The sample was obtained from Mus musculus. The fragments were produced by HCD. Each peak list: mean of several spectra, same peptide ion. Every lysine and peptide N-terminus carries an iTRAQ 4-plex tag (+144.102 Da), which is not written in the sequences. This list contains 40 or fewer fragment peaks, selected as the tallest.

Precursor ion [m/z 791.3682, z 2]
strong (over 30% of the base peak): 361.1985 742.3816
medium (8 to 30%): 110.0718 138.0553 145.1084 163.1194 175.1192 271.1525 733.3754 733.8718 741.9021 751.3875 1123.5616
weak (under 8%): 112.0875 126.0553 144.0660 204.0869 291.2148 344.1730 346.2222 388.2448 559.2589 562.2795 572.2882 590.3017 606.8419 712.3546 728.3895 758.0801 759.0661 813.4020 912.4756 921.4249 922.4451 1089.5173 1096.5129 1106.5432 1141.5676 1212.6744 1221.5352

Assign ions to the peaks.
m/z 361.20: y2+
m/z 742.38: parent-H3PO4++
m/z 1123.56: b9-H3PO4+
m/z 175.12: y1+
m/z 145.11: cleaved tag
m/z 110.07: imm H
m/z 1221.54: b9+
m/z 572.29: b4-H3PO4+
m/z 712.35: y5+
m/z 912.48: y7+
m/z 1096.51: y9-H3PO4+
m/z 112.09: imm R-NH3
m/z 562.28: b9-H3PO4++
m/z 813.40: y6+
m/z 388.24: b2+
m/z 344.17: y2-NH3+

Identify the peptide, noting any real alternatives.
- SRS[Phospho]DVTHVDWR (good)

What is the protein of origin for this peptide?
Pleckstrin homology domain-containing family M member 3 (Plekhm3, Q8BM47), residues 150 to 160.